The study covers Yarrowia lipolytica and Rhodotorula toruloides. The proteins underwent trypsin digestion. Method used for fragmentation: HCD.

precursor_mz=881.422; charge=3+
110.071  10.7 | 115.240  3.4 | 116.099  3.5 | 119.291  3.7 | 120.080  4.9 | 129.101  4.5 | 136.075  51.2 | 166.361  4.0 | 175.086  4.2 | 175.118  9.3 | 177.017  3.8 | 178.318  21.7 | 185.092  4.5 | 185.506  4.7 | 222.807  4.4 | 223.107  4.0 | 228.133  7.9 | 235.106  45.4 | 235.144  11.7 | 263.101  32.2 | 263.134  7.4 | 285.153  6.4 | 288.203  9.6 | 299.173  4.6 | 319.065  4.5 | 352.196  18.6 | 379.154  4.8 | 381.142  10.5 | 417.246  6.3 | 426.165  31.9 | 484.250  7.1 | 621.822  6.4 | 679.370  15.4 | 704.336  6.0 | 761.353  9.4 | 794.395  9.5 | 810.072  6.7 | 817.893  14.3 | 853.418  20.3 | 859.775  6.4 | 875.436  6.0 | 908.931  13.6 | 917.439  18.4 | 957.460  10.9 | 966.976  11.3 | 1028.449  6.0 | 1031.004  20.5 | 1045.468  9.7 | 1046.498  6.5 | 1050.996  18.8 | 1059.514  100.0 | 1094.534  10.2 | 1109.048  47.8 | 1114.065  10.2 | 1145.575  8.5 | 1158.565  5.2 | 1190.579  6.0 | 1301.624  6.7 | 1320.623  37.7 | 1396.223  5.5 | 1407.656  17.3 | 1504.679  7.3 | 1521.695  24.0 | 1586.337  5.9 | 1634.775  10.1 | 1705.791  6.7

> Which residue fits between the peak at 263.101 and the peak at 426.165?
The spacing comes out at 163.064. That corresponds to tyrosine (Y), residue mass 163.063.

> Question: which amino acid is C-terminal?
R, arginine.

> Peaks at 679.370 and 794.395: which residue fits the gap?
The spacing comes out at 115.025. That corresponds to aspartate (D), residue mass 115.027.

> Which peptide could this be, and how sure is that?
* DFYVGGAVQAINSPEHYDYVELR, secure, 99%

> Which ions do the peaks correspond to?
175.12,y1
288.20,y2
417.25,y3
679.37,y5
794.40,y6
957.46,y7
1094.53,y8
1320.62,y10
1407.66,y11
704.34,y11²⁺
1521.70,y12
761.35,y12²⁺
1634.78,y13
817.89,y13²⁺
853.42,y14²⁺
917.44,y15²⁺
966.98,y16²⁺
1031.00,y18²⁺
1059.51,y19²⁺
1109.05,y20²⁺
1190.58,y21²⁺
263.10,b2
426.17,b3
1504.68,y12-NH3
908.93,y15-NH3²⁺
1051.00,y19-NH3²⁺
235.11,a2
185.09,internal SP
228.13,internal VQ
285.15,internal VGGA
299.17,internal AVQ
110.07,imm. H
120.08,imm. F
136.08,imm. Y

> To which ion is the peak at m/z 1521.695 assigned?
You are looking at y12 at m/z 1521.695, which corresponds to the last 12 residues (NSPEHYDYVELR), charge 1+.

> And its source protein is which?
Sulfate adenylyltransferase (MET3, A0A061AY81, Rhodotorula toruloides), residues 154 to 176 (other genes whose proteins hold it: 1).

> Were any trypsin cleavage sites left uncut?
None present.

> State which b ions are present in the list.
b2 and b3.